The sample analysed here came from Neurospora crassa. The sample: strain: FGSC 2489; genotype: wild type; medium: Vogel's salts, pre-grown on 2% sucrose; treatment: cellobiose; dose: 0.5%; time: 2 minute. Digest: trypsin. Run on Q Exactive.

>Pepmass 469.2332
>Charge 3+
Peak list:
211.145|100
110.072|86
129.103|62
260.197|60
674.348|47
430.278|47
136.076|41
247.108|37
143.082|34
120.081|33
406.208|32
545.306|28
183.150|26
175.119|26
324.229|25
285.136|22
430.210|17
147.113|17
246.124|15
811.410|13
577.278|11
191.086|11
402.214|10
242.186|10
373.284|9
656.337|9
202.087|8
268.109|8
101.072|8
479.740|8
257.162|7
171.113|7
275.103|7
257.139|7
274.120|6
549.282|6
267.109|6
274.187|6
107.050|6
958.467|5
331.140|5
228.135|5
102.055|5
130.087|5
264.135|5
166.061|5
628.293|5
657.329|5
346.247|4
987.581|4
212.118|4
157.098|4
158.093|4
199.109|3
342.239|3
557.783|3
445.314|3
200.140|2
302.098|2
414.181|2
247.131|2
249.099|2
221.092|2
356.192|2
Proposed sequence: QYGVFHEDGVVR
P(correct): 0.99
Calculated monoisotopic mass: 1404.6786 Da
Precursor error: -0.6 ppm
Explained intensity: 57%
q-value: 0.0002
Taxon: Neurospora crassa
Fragment ions: 110.07 [H immonium] | 129.10 [internal GV-CO] | 674.35 [y6] | 430.28 [y4] | 136.08 [Y immonium] | 120.08 [F immonium] | 406.21 [y7^2] | 545.31 [y5] | 175.12 [y1] | 285.14 [internal FH] | 430.21 [b4-H2O] | 811.41 [y7] | 577.28 [b5-H2O] | 656.34 [y6-H2O] | 101.07 [a1] | 479.74 [y8^2] | 257.16 [y2-NH3] | 275.10 [b2-NH3] | 257.14 [internal FH-CO] | 274.12 [b2-H2O] | 549.28 [y10-NH3^2] | 267.11 [internal HE] | 274.19 [y2] | 958.47 [y8] | 331.14 [b3-H2O] | 102.06 [E immonium] | 264.14 [a2] | 657.33 [y6-NH3] | 157.10 [internal GV] | 158.09 [y1-NH3] | 557.78 [y10^2] | 302.10 [internal EDG] | 414.18 [internal FHE] | 249.10 [internal HE-H2O] | 221.09 [internal YG]